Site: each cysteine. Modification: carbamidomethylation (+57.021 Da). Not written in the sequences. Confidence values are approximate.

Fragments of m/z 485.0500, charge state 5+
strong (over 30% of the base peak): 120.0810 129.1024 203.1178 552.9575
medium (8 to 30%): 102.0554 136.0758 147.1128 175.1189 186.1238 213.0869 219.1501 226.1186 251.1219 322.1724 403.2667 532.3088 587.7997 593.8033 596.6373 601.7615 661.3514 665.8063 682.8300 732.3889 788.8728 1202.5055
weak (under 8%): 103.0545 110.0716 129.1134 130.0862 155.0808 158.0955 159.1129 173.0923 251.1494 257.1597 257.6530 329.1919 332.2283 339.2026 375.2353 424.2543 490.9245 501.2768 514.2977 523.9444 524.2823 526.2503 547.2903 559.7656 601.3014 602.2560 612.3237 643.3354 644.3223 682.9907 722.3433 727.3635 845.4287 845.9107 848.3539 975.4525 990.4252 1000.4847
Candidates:
* FVKPGAENSRDYPDLAEEAGKK 0.90
Formula: C106H165N29O36
Calculated mass: 2420.1972 Da
Error: +6.8 ppm
Explained intensity: 53%
Bonds covered: 10 of 21
Source protein: Sterol carrier protein 2 (SCP2, P22307)
Residues: 24-45
Order not fixed by the main ion series: F1-K3, P4-D11, P13-D14, G20-K21
Identified fragments: 120.08 imm. F, 129.10 y1-H2O, 788.87 b14++, 682.83 b12++, 102.06 imm. E, 403.27 y4, 532.31 y5, 219.15 a2, 136.08 imm. Y, 661.35 y6, 322.17 y6-H2O++, 732.39 y7, 226.12 internal PGA, 147.11 y1, 332.23 y3, 601.30 b11++, 130.09 y1-NH3, 682.99 y19+++, 514.30 y5-H2O, 257.65 y5-H2O++, 257.16 internal AGK, 644.32 y6-NH3, 129.11 imm. R, 643.34 y6-H2O, 375.24 b3, 526.25 b14+++

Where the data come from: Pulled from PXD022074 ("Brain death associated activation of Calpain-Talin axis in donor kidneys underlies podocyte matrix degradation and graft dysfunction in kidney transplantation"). The origin of the sample is Homo sapiens. The sample: run type: fraction series; material: kidney cortex biopsy, pooled; fraction: gel slice 14. Digestion was done with trypsin. Analysis was carried out on Q Exactive HF.